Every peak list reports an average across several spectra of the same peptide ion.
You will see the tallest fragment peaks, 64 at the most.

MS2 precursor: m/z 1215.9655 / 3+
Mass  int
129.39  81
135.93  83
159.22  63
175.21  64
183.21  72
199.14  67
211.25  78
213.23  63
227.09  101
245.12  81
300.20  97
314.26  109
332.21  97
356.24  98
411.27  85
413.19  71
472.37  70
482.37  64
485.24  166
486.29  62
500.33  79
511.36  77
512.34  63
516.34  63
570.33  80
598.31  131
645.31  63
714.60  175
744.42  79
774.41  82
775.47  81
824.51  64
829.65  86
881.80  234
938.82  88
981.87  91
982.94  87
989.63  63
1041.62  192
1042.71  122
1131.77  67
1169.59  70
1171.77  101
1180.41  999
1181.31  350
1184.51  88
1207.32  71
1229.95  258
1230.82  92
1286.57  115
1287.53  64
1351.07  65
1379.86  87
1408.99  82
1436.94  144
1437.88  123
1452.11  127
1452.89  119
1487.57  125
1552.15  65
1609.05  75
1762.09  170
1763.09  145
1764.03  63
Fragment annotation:
175.21  y1
472.37  y4
714.60  y6
829.65  y7
1041.62  y9
1379.86  y12
1436.94  y13
1762.09  y16
881.80  y16^2
1131.77  y20^2
1180.41  y21^2
1229.95  y22^2
1286.57  y23^2
1351.07  y24^2
1452.11  y26^2
1487.57  y27^2
1552.15  y28^2
245.12  b2
332.21  b3
744.42  b7
314.26  b3-H2O
516.34  a5
1042.71  y9+i
1437.88  y13+i
1763.09  y16+i
Candidate: LMSVLEASDELVPEEELPEVGPLKPDDIELALR
Confidence: 0.99
Monoisotopic mass: 3644.8747 Da | Bond coverage: 18 of 32 | Order taken from the database: L1-M2, V4-L5, S8-D9, E14-L17, P18-V20, P22-K24, P25-D26, I28-E29, L30-L32

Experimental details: Sampled organism(s): Zea mays. Fragmentation | HCD. Low-resolution MS/MS; allow 0.5 m/z on fragment masses.